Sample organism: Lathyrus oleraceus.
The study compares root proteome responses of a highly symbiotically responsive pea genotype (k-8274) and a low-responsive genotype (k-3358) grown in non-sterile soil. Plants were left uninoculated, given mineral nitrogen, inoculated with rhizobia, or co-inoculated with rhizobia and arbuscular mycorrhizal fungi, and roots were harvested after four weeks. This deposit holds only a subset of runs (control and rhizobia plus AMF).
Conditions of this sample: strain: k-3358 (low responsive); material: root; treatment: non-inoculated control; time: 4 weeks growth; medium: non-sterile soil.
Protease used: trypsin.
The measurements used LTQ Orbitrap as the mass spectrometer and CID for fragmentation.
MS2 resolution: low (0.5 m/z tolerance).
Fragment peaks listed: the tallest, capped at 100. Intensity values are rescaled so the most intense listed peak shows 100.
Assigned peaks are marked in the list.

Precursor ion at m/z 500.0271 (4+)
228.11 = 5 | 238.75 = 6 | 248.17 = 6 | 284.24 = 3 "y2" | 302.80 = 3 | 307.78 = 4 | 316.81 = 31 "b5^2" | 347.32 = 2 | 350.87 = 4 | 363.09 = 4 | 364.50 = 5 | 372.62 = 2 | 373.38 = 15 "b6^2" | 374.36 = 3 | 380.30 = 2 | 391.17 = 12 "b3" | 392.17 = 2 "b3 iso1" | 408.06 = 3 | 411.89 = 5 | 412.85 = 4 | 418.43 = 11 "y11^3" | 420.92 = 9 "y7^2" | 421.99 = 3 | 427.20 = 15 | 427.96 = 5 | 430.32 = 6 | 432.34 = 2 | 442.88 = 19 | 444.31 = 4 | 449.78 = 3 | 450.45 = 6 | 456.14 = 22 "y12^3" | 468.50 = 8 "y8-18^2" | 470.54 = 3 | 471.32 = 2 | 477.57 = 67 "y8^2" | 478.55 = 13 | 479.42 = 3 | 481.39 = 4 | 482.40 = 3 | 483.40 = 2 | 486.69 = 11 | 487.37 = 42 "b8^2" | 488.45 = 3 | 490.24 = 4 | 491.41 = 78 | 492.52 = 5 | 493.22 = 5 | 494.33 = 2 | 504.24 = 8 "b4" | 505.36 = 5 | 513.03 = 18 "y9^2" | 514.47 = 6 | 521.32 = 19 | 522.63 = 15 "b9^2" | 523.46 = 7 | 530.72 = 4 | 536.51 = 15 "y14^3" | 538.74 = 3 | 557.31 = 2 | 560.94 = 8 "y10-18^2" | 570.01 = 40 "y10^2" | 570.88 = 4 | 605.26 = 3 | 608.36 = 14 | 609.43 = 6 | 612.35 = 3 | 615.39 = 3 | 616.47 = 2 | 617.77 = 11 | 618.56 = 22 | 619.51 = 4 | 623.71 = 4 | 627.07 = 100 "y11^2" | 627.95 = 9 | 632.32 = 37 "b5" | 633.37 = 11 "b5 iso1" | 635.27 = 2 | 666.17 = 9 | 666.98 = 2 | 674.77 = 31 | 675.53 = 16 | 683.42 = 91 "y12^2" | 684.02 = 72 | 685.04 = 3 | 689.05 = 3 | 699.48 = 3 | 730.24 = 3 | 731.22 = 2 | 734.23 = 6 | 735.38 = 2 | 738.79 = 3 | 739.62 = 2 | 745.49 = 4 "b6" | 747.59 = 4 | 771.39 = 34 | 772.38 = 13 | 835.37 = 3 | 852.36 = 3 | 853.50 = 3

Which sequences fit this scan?
1) KFDIQLNNAILAEDKHK: 99%

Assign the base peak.
The ion at m/z 627.07 is y11^2, corresponding to the last 11 residues (NNAILAEDKHK), charge 2+.

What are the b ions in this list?
b3, b4, b5, b6, b8 and b9.

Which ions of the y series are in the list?
y2, y7, y8, y9, y10, y11, y12 and y14.

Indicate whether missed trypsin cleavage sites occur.
2 (after K1 and K15).